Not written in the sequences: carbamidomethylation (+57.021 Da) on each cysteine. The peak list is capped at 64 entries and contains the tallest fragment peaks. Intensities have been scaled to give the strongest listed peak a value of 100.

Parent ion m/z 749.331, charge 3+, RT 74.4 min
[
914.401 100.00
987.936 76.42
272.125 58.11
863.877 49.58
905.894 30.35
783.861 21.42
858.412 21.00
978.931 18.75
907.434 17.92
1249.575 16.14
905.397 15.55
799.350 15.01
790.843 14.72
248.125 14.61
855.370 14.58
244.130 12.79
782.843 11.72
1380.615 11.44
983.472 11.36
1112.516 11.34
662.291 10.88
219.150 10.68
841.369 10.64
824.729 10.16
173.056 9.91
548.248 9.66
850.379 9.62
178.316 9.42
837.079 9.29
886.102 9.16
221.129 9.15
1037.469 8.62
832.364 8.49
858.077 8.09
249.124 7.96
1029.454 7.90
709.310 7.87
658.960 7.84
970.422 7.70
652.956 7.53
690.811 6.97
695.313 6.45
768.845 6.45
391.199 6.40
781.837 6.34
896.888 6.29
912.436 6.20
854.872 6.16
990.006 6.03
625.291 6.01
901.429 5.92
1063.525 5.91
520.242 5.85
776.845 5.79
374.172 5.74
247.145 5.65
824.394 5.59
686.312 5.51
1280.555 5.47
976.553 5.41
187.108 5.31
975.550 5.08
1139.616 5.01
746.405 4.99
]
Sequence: GDVFTCSVMHEALHNHYTQ
Estimated probability: 99%
Modifications: only the fixed ones; Molecular formula: C96H140N28O31S2; Matched intensity: 70%; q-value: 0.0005; Neutral mass: 2244.971 Da; Specificity: one end was not made by the enzyme
Assignments: y2 +TQ = 248.125, y4 +HY = 548.248, y5 +N = 662.291, y6 +H = 799.350, y7 +L = 912.436, y8 +A = 983.472, y9 +E = 1112.516, y10 +H = 1249.575, y10^2 = 625.291, y11 +M = 1380.615, y11^2 = 690.811, y13^2 +SV = 783.861, y14^2 +C = 863.877, y15^2 +T = 914.401, y16^2 +F = 987.936, y16^3 = 658.960, y17^2 +V = 1037.469, b2 +GD = 173.056, b3 +V = 272.125, b5 +FT = 520.242, y14-H2O^2 = 854.872, y14-NH3^2 = 855.370, y15-H2O^2 = 905.397, y15-NH3^2 = 905.894, y16-H2O^2 = 978.931, b15-NH3^2 = 841.369, a3 = 244.130, int(SV) = 187.108, int(VF-CO) = 219.150, int(FT-CO) = 221.129, int(VF) = 247.145, int(FT) = 249.124

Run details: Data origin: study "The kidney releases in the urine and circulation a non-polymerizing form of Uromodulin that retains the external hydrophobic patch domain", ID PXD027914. The material is from Homo sapiens. Recorded for this sample: method: Orbitrap Fusion Lumos, trypsin digest, EThcD. Proteins were proteolysed with trypsin. Fragmented by HCD.